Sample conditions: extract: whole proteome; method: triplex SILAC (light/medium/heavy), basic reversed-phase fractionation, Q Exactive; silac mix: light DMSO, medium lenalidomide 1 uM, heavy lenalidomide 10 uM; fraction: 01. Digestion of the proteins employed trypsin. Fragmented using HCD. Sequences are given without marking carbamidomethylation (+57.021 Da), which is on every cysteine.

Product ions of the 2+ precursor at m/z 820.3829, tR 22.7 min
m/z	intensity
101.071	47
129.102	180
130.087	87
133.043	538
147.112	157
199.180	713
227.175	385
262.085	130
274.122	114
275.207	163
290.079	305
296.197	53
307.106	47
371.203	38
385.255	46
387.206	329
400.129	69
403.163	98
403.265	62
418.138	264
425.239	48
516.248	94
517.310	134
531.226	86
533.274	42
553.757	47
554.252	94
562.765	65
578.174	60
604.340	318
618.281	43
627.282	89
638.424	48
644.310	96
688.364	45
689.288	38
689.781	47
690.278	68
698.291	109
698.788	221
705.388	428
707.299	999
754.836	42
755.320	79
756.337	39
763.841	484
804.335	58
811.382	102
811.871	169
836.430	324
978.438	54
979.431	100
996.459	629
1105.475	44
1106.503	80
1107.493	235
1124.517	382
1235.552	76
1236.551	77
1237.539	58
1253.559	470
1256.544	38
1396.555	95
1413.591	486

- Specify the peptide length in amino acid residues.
  Its length is 13 residues.

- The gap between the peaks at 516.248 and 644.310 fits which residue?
  Delta = 128.062; match: glutamine (Q) (residue mass 128.059).

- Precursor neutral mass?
  1638.751 Da; that is (m/z − 1.00728) times 2.

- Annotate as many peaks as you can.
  [(147.112, "y1"), (275.207, "y2"), (403.265, "y3"), (517.310, "y4"), (604.340, "y5"), (705.388, "y6"), (836.430, "y7"), (996.459, "y8"), (1124.517, "y9"), (562.765, "y9++"), (1253.559, "y10"), (627.282, "y10++"), (1413.591, "y11"), (707.299, "y11++"), (763.841, "y12++"), (227.175, "b2"), (387.206, "b3"), (516.248, "b4"), (644.310, "b5"), (804.335, "b6"), (129.102, "y1-H2O"), (130.087, "y1-NH3"), (385.255, "y3-H2O"), (688.364, "y6-NH3"), (979.431, "y8-NH3"), (1106.503, "y9-H2O"), (1107.493, "y9-NH3"), (553.757, "y9-H2O++"), (554.252, "y9-NH3++"), (1235.552, "y10-H2O"), (618.281, "y10-H2O++"), (1396.555, "y11-NH3"), (698.291, "y11-H2O++"), (698.788, "y11-NH3++"), (754.836, "y12-H2O++"), (755.320, "y12-NH3++"), (199.180, "a2"), (811.382, "prec-H2O++"), (811.871, "prec-NH3++"), (262.085, "int. CE-CO"), (274.122, "int. LC"), (290.079, "int. CE"), (371.203, "int. NQK"), (400.129, "int. CEQ-H2O"), (403.163, "int. LCE"), (418.138, "int. CEQ"), (531.226, "int. LCEQ"), (101.071, "Imm-Q"), (133.043, "Imm-C(cam)"), (1236.551, "y10-H2O isotope")]

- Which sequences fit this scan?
  ILCEQCMTSNQKK (confidence 99%)

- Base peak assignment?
  That's y11++ at m/z 707.299, in other words the last 11 residues (CEQCMTSNQKK), charge 2+.

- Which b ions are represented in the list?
  b2, b3, b4, b5 and b6.

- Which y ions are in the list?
  y1, y2, y3, y4, y5, y6, y7, y8, y9, y10, y11 and y12.